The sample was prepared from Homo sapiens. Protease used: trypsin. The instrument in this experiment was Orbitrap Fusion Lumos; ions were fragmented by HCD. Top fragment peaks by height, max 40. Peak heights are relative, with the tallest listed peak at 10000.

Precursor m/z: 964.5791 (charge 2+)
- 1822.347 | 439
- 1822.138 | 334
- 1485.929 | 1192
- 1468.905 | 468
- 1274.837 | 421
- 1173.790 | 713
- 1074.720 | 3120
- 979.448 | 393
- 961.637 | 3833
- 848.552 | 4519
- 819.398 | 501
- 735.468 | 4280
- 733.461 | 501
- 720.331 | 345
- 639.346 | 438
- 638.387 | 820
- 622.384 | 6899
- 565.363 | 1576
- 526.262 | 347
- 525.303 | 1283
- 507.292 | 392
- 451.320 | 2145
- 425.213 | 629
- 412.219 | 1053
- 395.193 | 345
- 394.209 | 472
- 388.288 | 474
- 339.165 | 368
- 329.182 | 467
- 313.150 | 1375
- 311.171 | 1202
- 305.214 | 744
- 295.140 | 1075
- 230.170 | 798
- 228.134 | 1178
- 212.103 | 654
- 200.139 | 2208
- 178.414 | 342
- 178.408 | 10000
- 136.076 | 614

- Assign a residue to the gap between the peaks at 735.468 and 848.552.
  The interval measures 113.084 and matches leucine or isoleucine (L/I), residue mass 113.084.

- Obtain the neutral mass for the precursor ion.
  The m/z less the proton mass (1.00728), all multiplied by 2, is 1927.144 Da.

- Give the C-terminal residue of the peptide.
  Residue: lysine (K).

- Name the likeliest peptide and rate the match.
  - NLTNPNTVIILIGNK[TMTpro]	99%

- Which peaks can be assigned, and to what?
  200.139 -> a2, 212.103 -> int(NP), 228.134 -> b2, 295.140 -> int(TNP-18), 305.214 -> cleaved tag, 311.171 -> b3-18, 313.150 -> int(TNP), 329.182 -> b3, 412.219 -> int(PNTV), 425.213 -> b4-18, 451.320 -> y1, 525.303 -> int(PNTVI), 565.363 -> y2, 622.384 -> y3, 638.387 -> int(PNTVII), 735.468 -> y4, 848.552 -> y5, 961.637 -> y6, 1074.720 -> y7, 1173.790 -> y8, 1274.837 -> y9, 1468.905 -> y11-17, 1485.929 -> y11